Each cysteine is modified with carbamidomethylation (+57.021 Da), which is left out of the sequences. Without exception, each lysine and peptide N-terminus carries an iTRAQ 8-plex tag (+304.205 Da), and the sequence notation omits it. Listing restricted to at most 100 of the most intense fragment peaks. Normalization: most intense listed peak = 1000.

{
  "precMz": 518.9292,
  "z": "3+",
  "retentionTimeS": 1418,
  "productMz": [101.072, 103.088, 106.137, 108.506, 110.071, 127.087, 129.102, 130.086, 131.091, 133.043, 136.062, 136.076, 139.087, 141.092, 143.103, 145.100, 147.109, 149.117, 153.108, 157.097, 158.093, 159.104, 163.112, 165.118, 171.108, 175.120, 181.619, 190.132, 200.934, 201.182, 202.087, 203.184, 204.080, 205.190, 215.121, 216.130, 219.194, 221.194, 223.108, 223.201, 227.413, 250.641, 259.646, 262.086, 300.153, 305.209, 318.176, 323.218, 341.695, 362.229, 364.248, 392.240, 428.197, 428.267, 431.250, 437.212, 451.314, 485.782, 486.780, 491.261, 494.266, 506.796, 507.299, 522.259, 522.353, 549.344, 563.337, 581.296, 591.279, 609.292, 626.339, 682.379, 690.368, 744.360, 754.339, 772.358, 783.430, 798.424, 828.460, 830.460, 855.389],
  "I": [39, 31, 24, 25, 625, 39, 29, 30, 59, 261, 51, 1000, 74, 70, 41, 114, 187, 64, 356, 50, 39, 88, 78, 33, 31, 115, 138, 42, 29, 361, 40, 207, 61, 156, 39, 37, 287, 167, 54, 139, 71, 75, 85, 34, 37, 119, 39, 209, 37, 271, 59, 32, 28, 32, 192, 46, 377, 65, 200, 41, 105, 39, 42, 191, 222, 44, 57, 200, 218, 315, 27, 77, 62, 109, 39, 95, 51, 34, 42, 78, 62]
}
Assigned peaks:
m/z 133.043: imm C(cam)
m/z 136.076: imm Y
m/z 305.209: tag ion
m/z 341.695: y3^2
m/z 362.229: b1
m/z 451.314: y1
m/z 494.266: a2
m/z 522.259: b2
m/z 522.353: y2
m/z 581.296: a3
m/z 591.279: b3-H2O
m/z 609.292: b3
m/z 682.379: y3
m/z 744.360: a4
m/z 754.339: b4-H2O
m/z 772.358: b4
m/z 783.430: y4
m/z 855.389: b5-H2O
Ranked matches:
#1 GCSYTCAK - very strong, 99%
Modifications: only the fixed ones
Elemental formula: C51[13C]14H107N17[15N]2O20S2
Cleavages seen: 7 of 7
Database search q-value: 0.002
Protein match: Stabilin 1 (A0A8C2Y4J3)
Location: 1303-1310
Taxon: Capra hircus
Neutral mass: 1553.766 Da
Order not fixed by the main ion series: none

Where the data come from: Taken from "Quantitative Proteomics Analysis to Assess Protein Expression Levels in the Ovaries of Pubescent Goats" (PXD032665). The sample material stems from Capra hircus. The peptides come from proteins digested with trypsin. The mass spectrometer was Q Exactive HF.